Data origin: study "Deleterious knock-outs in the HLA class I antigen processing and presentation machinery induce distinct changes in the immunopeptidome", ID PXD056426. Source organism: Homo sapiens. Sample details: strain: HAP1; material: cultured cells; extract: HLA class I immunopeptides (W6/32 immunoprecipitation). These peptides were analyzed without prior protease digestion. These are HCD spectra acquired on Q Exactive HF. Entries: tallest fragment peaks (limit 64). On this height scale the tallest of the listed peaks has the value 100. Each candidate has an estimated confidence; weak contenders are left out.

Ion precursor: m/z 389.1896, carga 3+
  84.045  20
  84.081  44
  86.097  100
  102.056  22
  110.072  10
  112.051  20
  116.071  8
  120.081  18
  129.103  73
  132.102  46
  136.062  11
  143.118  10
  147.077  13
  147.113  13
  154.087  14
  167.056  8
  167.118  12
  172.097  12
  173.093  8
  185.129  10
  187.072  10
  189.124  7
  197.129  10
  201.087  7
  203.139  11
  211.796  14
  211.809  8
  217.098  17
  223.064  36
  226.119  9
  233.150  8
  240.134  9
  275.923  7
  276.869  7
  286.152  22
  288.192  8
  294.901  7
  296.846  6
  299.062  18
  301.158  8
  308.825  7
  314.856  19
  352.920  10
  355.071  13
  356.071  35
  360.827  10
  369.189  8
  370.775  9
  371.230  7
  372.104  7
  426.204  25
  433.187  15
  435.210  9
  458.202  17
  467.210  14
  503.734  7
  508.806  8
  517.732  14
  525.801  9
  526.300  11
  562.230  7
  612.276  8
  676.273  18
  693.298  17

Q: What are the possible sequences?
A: REM[+15.9949]ENKETL - almost certain, 99%

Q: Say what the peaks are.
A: immonium L/I = 86.097, y1 = 132.102, immonium K-NH3 = 84.081, immonium E = 102.056, b2 = 286.152, immonium E-H2O = 84.045, b5 = 676.273, b7-H2O 2+ = 458.202, b3 2+ = 217.098, b3 = 433.187, b7 2+ = 467.210, b8 2+ = 517.732, b5-CH4SO = 612.276, y2 = 233.150, b3-CH4SO = 369.189, b4 = 562.230

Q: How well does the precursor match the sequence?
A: The calculated m/z equals 389.1888; accordingly, the error equals +2.1 ppm.

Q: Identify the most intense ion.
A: The peak at m/z 86.097 is immonium L/I: the immonium ion of leucine or isoleucine.

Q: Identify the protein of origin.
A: Mitogen-activated protein kinase kinase kinase 1 (MAP3K1, Q13233), residues 162 to 170.